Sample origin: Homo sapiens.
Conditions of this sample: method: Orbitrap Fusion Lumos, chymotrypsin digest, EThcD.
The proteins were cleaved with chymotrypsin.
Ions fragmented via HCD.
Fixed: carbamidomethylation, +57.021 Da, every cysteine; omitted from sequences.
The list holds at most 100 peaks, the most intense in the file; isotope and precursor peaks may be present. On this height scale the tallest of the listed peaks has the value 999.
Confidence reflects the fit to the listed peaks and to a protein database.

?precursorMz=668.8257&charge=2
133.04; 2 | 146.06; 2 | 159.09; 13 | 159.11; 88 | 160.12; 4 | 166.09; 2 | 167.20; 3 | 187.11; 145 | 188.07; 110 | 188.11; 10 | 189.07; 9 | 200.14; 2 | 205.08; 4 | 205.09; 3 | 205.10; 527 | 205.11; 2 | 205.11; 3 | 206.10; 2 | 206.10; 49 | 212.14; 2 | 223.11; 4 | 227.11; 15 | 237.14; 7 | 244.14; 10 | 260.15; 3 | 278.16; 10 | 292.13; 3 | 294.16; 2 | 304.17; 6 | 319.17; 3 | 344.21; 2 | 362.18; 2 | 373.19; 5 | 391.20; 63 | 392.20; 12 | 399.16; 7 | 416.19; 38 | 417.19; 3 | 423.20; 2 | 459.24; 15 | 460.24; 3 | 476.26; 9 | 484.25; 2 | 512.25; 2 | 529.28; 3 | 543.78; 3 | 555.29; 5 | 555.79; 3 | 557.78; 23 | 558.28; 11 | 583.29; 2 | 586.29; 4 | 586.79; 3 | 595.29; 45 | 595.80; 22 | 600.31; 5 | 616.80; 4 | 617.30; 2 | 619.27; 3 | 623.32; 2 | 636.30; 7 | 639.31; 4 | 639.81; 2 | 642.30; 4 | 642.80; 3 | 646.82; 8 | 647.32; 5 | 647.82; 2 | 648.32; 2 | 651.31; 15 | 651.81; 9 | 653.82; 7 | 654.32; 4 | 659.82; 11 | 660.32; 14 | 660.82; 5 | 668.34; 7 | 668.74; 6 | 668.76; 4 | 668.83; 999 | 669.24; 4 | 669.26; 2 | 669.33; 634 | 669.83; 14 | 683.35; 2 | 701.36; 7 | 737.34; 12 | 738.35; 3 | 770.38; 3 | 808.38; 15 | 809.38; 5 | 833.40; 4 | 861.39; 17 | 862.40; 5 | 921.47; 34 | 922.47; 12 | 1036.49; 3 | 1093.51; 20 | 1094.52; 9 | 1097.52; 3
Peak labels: 668.83 -> precursor²⁺, 669.33 -> precursor²⁺ iso1, 205.10 -> y2-H2O, 416.19 -> b4, 921.47 -> y8, 557.78 -> b10²⁺, 1093.51 -> y10, 861.39 -> b8, 227.11 -> b2-NH3, 808.38 -> y7, 459.24 -> y4-NH3, 669.83 -> precursor²⁺ iso2, 660.32 -> precursor-NH3²⁺, 922.47 -> y8 iso1, 737.34 -> y6, 659.82 -> precursor-H2O²⁺, 558.28 -> b10²⁺ iso1, 244.14 -> b2, 1094.52 -> y10 iso1, 476.26 -> y4, 636.30 -> y5, 701.36 -> b7, 399.16 -> b4-NH3, 660.82 -> precursor-NH3²⁺ iso1, 862.40 -> b8 iso1, 600.31 -> b6, 809.38 -> y7 iso1, 586.29 -> b11²⁺, 616.80 -> y11-NH3²⁺, 833.40 -> a8, 223.11 -> y2, 417.19 -> b4 iso1, 529.28 -> b5, 738.35 -> y6 iso1, 1036.49 -> y9, 619.27 -> y5-NH3, 586.79 -> b11²⁺ iso1, 1097.52 -> b10-NH3, 460.24 -> y4-NH3 iso1, 362.18 -> y3-NH3, 512.25 -> b5-NH3, 683.35 -> b7-H2O, 166.09 -> y1, 583.29 -> b6-NH3, 617.30 -> y11-NH3²⁺ iso1, 133.04 -> Imm-C(cam)
Candidate peptides: {"SRGDLATCPRGF": "very high, 99%"}
Modifications: only the fixed ones | Molecular formula: C55H89N19O18S | Share of listed intensity explained: 77% | Bonds covered: 9 of 11 | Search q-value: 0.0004 | Protein match: Resistin (RETN, Q9HD89) | Residues: 56-67 | Protein's organism: Homo sapiens | Order taken from the database: S1-R2, P9-R10